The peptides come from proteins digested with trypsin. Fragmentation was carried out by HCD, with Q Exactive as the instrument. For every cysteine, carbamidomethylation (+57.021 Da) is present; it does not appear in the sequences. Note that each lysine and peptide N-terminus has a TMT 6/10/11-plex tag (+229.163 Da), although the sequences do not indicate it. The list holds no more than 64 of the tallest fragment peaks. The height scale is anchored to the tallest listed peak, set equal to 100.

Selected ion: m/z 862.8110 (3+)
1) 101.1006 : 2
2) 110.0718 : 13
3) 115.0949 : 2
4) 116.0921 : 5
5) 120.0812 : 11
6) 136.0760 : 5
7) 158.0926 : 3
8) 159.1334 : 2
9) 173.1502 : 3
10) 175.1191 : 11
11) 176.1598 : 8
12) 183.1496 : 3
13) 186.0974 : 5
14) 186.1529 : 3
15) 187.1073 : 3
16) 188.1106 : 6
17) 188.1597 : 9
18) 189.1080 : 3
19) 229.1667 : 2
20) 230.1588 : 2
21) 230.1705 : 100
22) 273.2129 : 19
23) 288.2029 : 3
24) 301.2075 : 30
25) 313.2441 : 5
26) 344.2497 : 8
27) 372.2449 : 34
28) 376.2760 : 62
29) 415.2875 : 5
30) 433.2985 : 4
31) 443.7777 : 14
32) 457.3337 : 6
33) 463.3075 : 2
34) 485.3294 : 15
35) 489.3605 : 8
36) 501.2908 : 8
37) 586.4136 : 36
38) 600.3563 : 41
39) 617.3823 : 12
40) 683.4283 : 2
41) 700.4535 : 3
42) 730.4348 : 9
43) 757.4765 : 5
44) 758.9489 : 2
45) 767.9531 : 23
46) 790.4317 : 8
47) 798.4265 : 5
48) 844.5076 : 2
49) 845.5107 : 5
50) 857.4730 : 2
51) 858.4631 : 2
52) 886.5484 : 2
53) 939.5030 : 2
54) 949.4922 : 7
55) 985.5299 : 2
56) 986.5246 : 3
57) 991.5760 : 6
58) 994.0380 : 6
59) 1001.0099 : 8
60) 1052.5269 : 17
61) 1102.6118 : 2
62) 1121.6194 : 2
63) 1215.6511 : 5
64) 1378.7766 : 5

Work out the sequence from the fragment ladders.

A neutral mass of 2585.411 Da follows from the precursor at m/z 862.8110 with charge 3+.

y ladder, starting at 19.018 for water plus a proton, read from the C-terminus:
y1 376.2760: +357.2582 = K(+229.16)
y2 489.3605: +113.0845 = L/I
y3 586.4136: +97.0531 = P
y4 700.4535: +114.0399 = N
y5 757.4765: +57.0230 = G
y6 844.5076: +87.0311 = S
y7 991.5760: +147.0684 = F
MH+ - last y ion: 1594.84 = residues left unassigned

b fragments, read from the N-terminus, starting with one proton (1.007):
b1 301.2075: +300.2002 = A with the terminal +229.16
b2 372.2449: +71.0374 = A
b3 485.3294: +113.0845 = L/I
b4 600.3563: +115.0269 = D
b5 790.4317: +190.0754 = W(+3.99)
b7 1052.5269: +262.0952 = a mass that would fit D + F, or M + M

From b 1052.5269, y 991.5760 and the neutral mass: 543.32 = a mass that would fit K(+229.16) + W

From these steps alone: AALDW(+3.99)<gap 262.0952><gap 543.32>FSGNPLK. L is written for L/I.

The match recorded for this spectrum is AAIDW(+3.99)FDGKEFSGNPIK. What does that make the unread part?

262.0952: FD, 262.095 by calculation
543.32: GK(+229.16)E, 543.322 by calculation
The peptide's calculated mass is 2585.410 Da.

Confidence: 90%
Peak identities:
imm F	120.0812
tag ion	230.1705
a1	273.2129
b1	301.2075
a2	344.2497
b2	372.2449
y1	376.2760
int. GK	415.2875
a3	457.3337
b3	485.3294
y2	489.3605
y3	586.4136
b4	600.3563
y4-NH3	683.4283
y4	700.4535
y9-H2O++	730.4348
y5	757.4765
y10-H2O++	758.9489
y10++	767.9531
b5	790.4317
b10++	798.4265
y6	844.5076
y13-NH3++	985.5299
y7	991.5760
y13++	994.0380
b14++	1001.0099
b7	1052.5269
y8-H2O	1102.6118